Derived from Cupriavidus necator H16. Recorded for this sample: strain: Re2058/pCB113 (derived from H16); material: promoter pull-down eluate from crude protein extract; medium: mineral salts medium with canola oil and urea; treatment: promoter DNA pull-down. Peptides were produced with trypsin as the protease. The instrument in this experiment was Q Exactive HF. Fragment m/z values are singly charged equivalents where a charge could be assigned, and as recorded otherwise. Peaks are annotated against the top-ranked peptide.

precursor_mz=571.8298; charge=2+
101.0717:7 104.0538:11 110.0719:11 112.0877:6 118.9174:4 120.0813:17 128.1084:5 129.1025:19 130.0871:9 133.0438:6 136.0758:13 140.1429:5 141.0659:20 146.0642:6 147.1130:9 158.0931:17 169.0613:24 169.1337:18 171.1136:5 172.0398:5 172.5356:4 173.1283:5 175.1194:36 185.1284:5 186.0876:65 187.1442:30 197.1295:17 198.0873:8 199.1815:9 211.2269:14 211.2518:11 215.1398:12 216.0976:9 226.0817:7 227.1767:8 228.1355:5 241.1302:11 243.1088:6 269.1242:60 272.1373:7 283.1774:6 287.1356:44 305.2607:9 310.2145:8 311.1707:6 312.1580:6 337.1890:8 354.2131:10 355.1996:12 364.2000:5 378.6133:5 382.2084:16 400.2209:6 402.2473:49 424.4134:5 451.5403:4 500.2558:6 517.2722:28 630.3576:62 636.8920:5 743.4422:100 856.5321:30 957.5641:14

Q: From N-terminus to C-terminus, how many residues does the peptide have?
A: 10 residues long.

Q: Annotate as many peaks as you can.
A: 175.1194 = y1 +R; 402.2473 = y3 +LN; 517.2722 = y4 +D; 630.3576 = y5 +L; 743.4422 = y6 +L; 856.5321 = y7 +I; 186.0876 = b2 +AN; 287.1356 = b3 +T; 400.2209 = b4 +I; 272.1373 = y2-17; 169.0613 = b2-17; 269.1242 = b3-18; 382.2084 = b4-18; 158.0931 = a2; 187.1442 = int(TI-28); 197.1295 = int(TI-18); 198.0873 = int(NT-18); 199.1815 = int(IL-28); 215.1398 = int(TI); 216.0976 = int(NT); 227.1767 = int(IL); 228.1355 = int(LN); 112.0877 = imm. R-17

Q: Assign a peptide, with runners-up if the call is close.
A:
  ANTILLDLNR - secure

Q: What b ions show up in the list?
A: b2, b3 and b4.

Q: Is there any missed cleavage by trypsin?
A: It has none.